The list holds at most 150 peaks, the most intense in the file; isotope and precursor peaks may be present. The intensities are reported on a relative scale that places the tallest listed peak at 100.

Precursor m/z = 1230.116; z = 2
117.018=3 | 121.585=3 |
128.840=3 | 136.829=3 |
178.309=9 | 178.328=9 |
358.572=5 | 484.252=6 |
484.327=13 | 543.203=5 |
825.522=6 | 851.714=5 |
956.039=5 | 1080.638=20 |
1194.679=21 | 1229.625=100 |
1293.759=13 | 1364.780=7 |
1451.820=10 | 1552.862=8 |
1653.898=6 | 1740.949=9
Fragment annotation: 484.327 y4, 825.522 y7, 1080.638 y10, 1194.679 y11, 1293.759 y12, 1364.780 y13, 1451.820 y14, 1552.862 y15, 1653.898 y16, 1740.949 y17, 543.203 b6-H2O
What it could be:
1) TDSDAASASTTSAVNPSAIVEPVLR: probable
Calculated monoisotopic mass: 2458.2187 Da; Backbone bonds with an ion: 10 of 24; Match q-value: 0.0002; Protein's organism: Rhodotorula toruloides; Order not fixed by the main ion series: T1-A8, P16-A18, I19-E21, P22-R25

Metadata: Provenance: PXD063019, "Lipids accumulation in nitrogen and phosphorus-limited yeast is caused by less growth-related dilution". Organisms in this study: Yarrowia lipolytica and Rhodotorula toruloides. Conditions of this sample: strain: IFO0880; material: cells; method: label-free data-dependent acquisition, Orbitrap Fusion Lumos. Proteolytic enzyme: trypsin. Spectra were acquired by HCD fragmentation.